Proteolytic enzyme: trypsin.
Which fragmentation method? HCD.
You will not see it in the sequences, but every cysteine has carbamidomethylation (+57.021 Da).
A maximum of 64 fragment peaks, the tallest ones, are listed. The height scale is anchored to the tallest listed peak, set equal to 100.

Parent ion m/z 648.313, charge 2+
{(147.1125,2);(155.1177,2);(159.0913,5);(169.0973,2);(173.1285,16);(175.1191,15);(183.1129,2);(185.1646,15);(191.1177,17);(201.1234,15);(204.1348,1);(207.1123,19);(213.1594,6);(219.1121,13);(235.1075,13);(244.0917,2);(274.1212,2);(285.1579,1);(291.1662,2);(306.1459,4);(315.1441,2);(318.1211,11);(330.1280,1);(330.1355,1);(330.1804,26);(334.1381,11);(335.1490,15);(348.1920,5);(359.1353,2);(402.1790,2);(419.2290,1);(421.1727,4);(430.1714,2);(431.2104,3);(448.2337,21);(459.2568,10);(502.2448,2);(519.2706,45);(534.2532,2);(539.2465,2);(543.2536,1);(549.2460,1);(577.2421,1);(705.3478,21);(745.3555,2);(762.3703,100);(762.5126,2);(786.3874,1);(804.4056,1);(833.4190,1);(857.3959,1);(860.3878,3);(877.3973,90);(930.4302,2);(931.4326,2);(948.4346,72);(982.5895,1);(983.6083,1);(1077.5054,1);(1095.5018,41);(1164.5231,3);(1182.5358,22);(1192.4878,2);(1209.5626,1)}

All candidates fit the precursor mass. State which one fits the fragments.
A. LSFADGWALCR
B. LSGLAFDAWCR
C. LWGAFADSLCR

(A)
b and y ions with a match: 14 for A, 5 for B and 4 for C.

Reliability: 99%
Annotation: 175.1191 -> y1; 335.1490 -> y2; 448.2337 -> y3; 519.2706 -> y4; 705.3478 -> y5; 762.3703 -> y6; 877.3973 -> y7; 948.4346 -> y8; 1095.5018 -> y9; 1182.5358 -> y10; 201.1234 -> b2; 348.1920 -> b3; 419.2290 -> b4; 534.2532 -> b5; 318.1211 -> y2-NH3; 431.2104 -> y3-NH3; 502.2448 -> y4-NH3; 930.4302 -> y8-H2O; 539.2465 -> y9-H2O 2+; 1164.5231 -> y10-H2O; 183.1129 -> b2-H2O; 330.1804 -> b3-H2O; 173.1285 -> a2; 191.1177 -> internal FA-CO; 207.1123 -> internal SF-CO; 219.1121 -> internal FA; 235.1075 -> internal SF; 244.0917 -> internal ADG; 274.1212 -> internal LC; 306.1459 -> internal SFA; 315.1441 -> internal GWA; 334.1381 -> internal FAD; 359.1353 -> internal DGW; 421.1727 -> internal SFAD; 430.1714 -> internal ADGW; 159.0913 -> immonium W; 931.4326 -> y8-H2O 13C